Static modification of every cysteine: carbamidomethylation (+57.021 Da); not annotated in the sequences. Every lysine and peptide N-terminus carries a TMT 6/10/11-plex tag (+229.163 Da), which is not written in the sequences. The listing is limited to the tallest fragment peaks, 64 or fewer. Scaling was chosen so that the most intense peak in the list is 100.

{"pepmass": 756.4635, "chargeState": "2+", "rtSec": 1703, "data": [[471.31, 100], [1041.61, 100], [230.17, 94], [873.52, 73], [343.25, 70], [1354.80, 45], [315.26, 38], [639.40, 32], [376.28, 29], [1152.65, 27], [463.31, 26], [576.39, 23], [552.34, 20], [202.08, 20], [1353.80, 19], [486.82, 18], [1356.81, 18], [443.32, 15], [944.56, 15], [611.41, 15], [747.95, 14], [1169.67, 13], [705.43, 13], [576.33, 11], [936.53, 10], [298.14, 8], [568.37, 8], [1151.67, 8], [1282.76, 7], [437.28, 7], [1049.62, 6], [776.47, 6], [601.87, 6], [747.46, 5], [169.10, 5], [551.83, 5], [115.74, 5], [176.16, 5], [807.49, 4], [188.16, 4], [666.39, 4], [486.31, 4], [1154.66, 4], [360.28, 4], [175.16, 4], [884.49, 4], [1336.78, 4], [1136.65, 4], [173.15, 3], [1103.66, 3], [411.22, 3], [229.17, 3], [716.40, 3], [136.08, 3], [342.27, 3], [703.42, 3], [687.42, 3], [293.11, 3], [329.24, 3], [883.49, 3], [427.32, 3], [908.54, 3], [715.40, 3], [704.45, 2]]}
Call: IQPAPAELSK (99%)
Modified residues: only the fixed ones; Molecular formula: C63[13C]8H120N14[15N]2O19; Calculated monoisotopic mass: 1510.9125 Da; Precursor error: -0.0 ppm; Share of listed intensity explained: 76%
Matched peaks: {"b2": 471.31, "y8": 1041.61, "cleaved tag": 230.17, "y6": 873.52, "b1": 343.25, "a1": 315.26, "b4": 639.40, "y1": 376.28, "y9-NH3": 1152.65, "y2": 463.31, "y3": 576.39, "a2": 443.32, "y7": 944.56, "a4": 611.41, "p-NH3^2": 747.95, "y9": 1169.67, "y4": 705.43, "y9-H2O^2": 576.33, "b7": 936.53, "int. PAE": 298.14, "b3": 568.37, "y9-H2O": 1151.67, "b8": 1049.62, "y5": 776.47, "p-H2O^2": 747.46, "int. PA": 169.10, "b6": 807.49, "b9": 1136.65, "int. PAEL": 411.22, "y4-H2O": 687.42, "a7": 908.54}

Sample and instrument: The sample comes from Chryseobacterium sp. P567. Conditions of this sample: strain: WX1; material: cells; time: 24 h; medium: doxycycline degradation medium. The protein sample was treated with trypsin for digestion. Spectra were recorded on Orbitrap Exploris 480 using HCD fragmentation.